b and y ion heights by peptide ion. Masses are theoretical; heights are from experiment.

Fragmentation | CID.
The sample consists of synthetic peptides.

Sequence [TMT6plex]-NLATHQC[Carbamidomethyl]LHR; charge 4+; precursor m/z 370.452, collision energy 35
156.593 20 y2++
175.119 80 y1
213.135 10 y3++
284.142 120 y6+++
293.150 130 y4++
312.178 200 y2
317.824 140 y7+++
341.503 50 y8+++
344.213 260 b1
357.179 140 y5++
379.198 10 y9+++
383.724 10 b5++
425.709 390 y6++
435.563 60 b9+++
447.753 50 b6++
457.297 490 b2
476.233 999 y7++
511.751 150 y8++
527.769 100 b7++
528.334 150 b3
584.311 10 b8++
585.293 50 y4
629.382 30 b4
713.351 70 y5

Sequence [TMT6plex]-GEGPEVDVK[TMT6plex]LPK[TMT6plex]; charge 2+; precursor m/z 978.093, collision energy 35
376.276 90 y1
416.234 110 b2
473.328 509 y2
570.308 30 b4
579.387 10 y6++
586.413 90 y3
628.921 30 y7++
685.390 200 b9++
699.351 200 b5
741.968 280 y9++
770.479 240 y10++
790.458 50 b11++
798.419 120 b6
835.000 40 y11++
913.446 999 b7
943.670 140 y4
1012.515 90 b8
1042.739 619 y5
1157.766 170 y6
1256.834 120 y7
1369.773 230 b9
1385.877 20 y8
1482.930 470 y9
1539.951 130 y10
1579.910 10 b11
1668.994 20 y11

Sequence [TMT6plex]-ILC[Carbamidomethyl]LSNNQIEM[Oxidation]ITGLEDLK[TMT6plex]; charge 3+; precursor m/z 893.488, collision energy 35
343.254 176 b1
376.276 999 y1
456.338 235 b2
489.360 353 y2
502.795 59 y7++
559.337 59 y8++
604.387 529 y3
616.369 147 b3
632.855 59 y9++
697.376 147 y10++
729.453 294 b4
733.429 823 y4
753.918 147 y11++
816.485 176 b5
846.513 353 y5
874.969 764 y13++
903.535 646 y6
930.528 206 b6
931.990 118 y14++
975.506 88 y15++
1004.583 617 y7
1032.048 88 y16++
1044.571 176 b7
1112.064 59 y17++
1117.667 235 y8
1168.606 88 y18++
1172.630 382 b8
1264.702 29 y9
1285.714 353 b9
1393.745 59 y10
1414.756 206 b10
1561.792 59 b11
1674.876 88 b12

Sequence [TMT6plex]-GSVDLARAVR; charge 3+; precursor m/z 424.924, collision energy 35
175.119 40 y1
287.192 10 b1
343.227 999 y6++
345.224 30 y3
374.224 10 b2
464.774 20 b7++
473.292 30 b3
500.293 30 b8++
549.827 90 b9++
588.319 420 b4
701.403 20 b5

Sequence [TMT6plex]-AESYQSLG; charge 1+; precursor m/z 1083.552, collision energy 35
430.250 230 b2
517.282 250 b3
680.345 370 b4
808.404 989 b5
895.436 999 b6
1008.520 749 b7

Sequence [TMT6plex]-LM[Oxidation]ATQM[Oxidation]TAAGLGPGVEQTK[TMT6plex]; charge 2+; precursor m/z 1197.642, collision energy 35
376.276 70 y1
477.323 60 y2
490.290 20 b2
561.327 30 b3
605.382 100 y3
662.374 30 b4
734.425 140 y4
790.433 90 b5
833.493 30 y5
890.514 50 y6
917.483 10 y16++
937.468 40 b6
987.567 490 y7
1026.519 60 y18++
1038.516 70 b7
1044.589 999 y8
1109.553 200 b8
1157.673 250 y9
1180.590 270 b9
1214.694 529 y10
1237.612 100 b10
1285.731 350 y11
1350.696 450 b11
1356.768 170 y12
1407.717 240 b12
1457.816 130 y13
1561.792 20 b14
1604.852 60 y14
1660.860 50 b15
1732.910 30 y15
1789.903 90 b16
1833.958 40 y16
1904.995 30 y17
1917.961 30 b17

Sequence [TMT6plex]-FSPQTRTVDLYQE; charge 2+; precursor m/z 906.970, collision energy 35
377.239 62 b1
439.182 12 y3
464.271 75 b2
473.769 12 b6++
524.293 12 b7++
552.266 12 y4
561.323 12 b3
573.827 37 b8++
626.812 12 y10++
631.341 999 b9++
667.293 12 y5
687.883 150 b10++
689.382 37 b4
718.854 25 y12++
769.414 237 b11++
790.430 37 b5
833.444 237 b12++
867.409 25 y7
946.531 12 b6
1023.511 12 y8
1146.647 25 b8
1261.674 75 b9
1349.670 112 y11
1374.758 50 b10
1436.702 100 y12
1537.821 75 b11

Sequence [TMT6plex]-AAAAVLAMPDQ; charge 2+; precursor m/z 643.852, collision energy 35
262.103 30 y2
359.156 689 y3
490.197 170 y4
514.319 20 b4
561.234 60 y5
613.387 90 b5
674.318 60 y6
726.471 90 b6
797.508 250 b7
844.423 20 y8
928.549 999 b8
1140.628 20 b10

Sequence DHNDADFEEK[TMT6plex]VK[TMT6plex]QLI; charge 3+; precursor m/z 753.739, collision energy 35
253.093 110 b2
367.136 30 b3
482.163 30 b4
553.200 40 b5
593.918 110 y6++
658.439 110 y7++
668.227 70 b6
715.823 509 b10++
722.961 160 y8++
730.502 110 y4
765.357 60 b11++
796.495 350 y9++
815.295 30 b7
829.571 30 y5
854.008 200 y10++
889.527 350 y11++
944.338 100 b8
947.040 480 y12++
1004.062 999 y13++
1073.381 20 b9

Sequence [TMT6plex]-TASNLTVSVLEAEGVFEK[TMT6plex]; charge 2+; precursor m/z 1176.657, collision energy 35
376.276 260 y1
402.255 70 b2
489.287 130 b3
505.318 160 y2
603.330 350 b4
652.387 509 y3
716.414 430 b5
718.895 10 y11++
751.455 80 y4
768.430 10 y12++
808.477 709 y5
817.462 529 b6
818.953 160 y13++
916.530 579 b7
937.519 340 y6
1003.562 360 b8
1008.556 729 y7
1011.551 20 y17++
1102.631 210 b9
1137.599 460 y8
1215.715 360 b10
1250.683 769 y9
1344.757 450 b11
1349.751 270 y10
1415.794 200 b12
1436.783 999 y11
1535.852 340 y12
1544.837 330 b13
1601.858 90 b14
1636.900 380 y13
1700.927 230 b15
1749.984 70 y14
1847.995 70 b16
1864.026 60 y15
1951.059 70 y16
1977.038 110 b17

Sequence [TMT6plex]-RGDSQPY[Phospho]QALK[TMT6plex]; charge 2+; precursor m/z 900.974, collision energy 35
376.276 320 y1
386.271 210 b1
387.209 30 b5++
443.293 40 b2
489.360 80 y2
514.773 20 y6++
557.250 60 b7++
558.320 989 b3
560.397 140 y3
621.279 10 b8++
622.318 40 y8++
645.352 100 b4
656.798 30 b9++
679.831 20 y9++
688.456 80 y4
708.342 20 y10++
713.340 50 b10++
773.410 879 b5
870.463 410 b6
931.485 30 y5
1028.538 999 y6
1113.493 40 b7
1241.551 60 b8
1243.629 949 y8
1312.589 70 b9
1358.656 50 y9
1415.677 110 y10
1425.672 190 b10